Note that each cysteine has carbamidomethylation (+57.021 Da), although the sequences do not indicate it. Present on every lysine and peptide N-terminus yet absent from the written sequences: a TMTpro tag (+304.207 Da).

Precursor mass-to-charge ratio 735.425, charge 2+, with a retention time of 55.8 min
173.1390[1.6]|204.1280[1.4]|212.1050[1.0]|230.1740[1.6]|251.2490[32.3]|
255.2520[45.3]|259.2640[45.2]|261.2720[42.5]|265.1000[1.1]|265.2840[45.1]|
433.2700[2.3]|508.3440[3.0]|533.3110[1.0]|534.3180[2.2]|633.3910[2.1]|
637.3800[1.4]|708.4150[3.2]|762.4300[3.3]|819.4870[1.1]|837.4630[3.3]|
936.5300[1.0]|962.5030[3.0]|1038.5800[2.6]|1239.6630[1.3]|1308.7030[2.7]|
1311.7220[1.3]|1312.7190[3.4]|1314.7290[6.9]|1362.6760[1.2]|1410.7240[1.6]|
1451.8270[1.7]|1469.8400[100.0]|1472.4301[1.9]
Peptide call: QTVEAEGK
ID confidence: 90%
Chemical formula: C51[13C]14H110N12[15N]4O21
Backbone bonds with an ion: 6 of 7
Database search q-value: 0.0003
Ion assignments:
433.2700,b1
508.3440,y2
534.3180,b2
633.3910,b3
637.3800,y3
708.4150,y4
762.4300,b4
837.4630,y5
936.5300,y6
962.5030,b6
1469.8400,p

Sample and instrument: The biological source of the sample is Cricetulus griseus. The sample: run type: fraction series; strain: CHO-K1 GS; material: cells; extract: tryptic peptides, high pH reversed-phase fraction; fraction: fraction 1. For digestion, trypsin was used. Which instrument? timsTOF Pro.